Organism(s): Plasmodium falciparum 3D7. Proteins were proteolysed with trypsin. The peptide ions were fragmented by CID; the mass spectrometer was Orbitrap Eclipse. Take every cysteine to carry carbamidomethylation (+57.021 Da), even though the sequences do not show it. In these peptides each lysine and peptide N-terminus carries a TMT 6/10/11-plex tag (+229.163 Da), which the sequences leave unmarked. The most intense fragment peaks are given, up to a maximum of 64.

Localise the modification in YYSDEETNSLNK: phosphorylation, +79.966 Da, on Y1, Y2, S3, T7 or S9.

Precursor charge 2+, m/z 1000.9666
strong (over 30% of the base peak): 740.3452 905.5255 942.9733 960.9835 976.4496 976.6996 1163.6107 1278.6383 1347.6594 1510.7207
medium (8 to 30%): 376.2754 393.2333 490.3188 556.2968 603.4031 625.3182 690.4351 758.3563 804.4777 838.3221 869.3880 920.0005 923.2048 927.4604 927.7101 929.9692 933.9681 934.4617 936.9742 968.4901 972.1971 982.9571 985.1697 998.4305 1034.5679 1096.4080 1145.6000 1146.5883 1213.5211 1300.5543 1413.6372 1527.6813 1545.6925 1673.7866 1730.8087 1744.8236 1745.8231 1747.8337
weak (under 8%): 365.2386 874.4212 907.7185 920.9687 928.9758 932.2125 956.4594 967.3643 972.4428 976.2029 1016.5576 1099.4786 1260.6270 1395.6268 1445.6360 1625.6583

When tested against b2 at 556.2968 and y10 at 1445.6360, the placement at S3 holds and the placement at Y2 does not. The ion evidence from b1 at 393.2333, b2 at 556.2968 and y10 at 1445.6360 matches a modified S3 and not a modification on Y1. y6 at 905.5255, y8 at 1163.6107 and y9 at 1278.6383 can be explained by S3 but not by T7. S3 is the site: YYS(ph)DEETNSLNK.

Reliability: very strong, 99%
Matched peaks: a1 (365.2386), y1 (376.2754), b1 (393.2333), y2 (490.3188), b2 (556.2968), y3 (603.4031), b3-H3PO4 (625.3182), y4 (690.4351), b4-H3PO4 (740.3452), y5 (804.4777), b4 (838.3221), b5-H3PO4 (869.3880), y6 (905.5255), b5 (967.3643), b6-H3PO4 (998.4305), y7-H2O (1016.5576), y7 (1034.5679), b6 (1096.4080), b7-H3PO4 (1099.4786), y8-H2O (1145.6000), y8-NH3 (1146.5883), y8 (1163.6107), b8-H3PO4 (1213.5211), y9-H2O (1260.6270), y9 (1278.6383), b9-H3PO4 (1300.5543), y10-H3PO4 (1347.6594), b10-H3PO4 (1413.6372), y10 (1445.6360), y11-H3PO4 (1510.7207), b11-H3PO4 (1527.6813), b11 (1625.6583)